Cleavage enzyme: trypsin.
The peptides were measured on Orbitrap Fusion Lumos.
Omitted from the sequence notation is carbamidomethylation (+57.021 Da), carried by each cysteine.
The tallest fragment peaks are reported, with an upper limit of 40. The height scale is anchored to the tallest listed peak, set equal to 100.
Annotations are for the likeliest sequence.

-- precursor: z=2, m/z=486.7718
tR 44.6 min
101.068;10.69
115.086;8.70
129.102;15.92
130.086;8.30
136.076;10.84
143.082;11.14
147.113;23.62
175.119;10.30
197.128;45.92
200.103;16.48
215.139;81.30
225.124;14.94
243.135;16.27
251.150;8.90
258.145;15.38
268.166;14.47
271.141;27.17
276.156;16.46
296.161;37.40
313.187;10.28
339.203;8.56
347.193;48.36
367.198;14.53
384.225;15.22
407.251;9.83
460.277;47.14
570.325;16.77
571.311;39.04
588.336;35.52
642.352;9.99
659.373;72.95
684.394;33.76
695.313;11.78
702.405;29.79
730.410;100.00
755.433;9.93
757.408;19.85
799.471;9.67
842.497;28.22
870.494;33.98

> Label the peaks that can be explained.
{"internal AA-CO": 115.086, "y1-H2O": 129.102, "y1-NH3": 130.086, "internal AA": 143.082, "y1": 147.113, "internal AQ": 200.103, "a2": 215.139, "b2-H2O": 225.124, "b2": 243.135, "y2-H2O": 258.145, "internal AAQ": 271.141, "y2": 276.156, "b3-H2O": 296.161, "internal AQI": 313.187, "y3": 347.193, "b4-H2O": 367.198, "internal LAAQ": 384.225, "y4": 460.277, "y5-H2O": 570.325, "y5-NH3": 571.311, "y5": 588.336, "y6-NH3": 642.352, "y6": 659.373, "y7": 730.410}

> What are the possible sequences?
{"ELAAQIAEK": "99%"}

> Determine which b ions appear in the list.
b2.

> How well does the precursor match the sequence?
The theoretical value, m/z 486.7717, yields a relative error of +0.3 ppm.

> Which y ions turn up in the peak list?
y1, y2, y3, y4, y5, y6 and y7.

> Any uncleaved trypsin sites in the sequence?
The peptide contains none.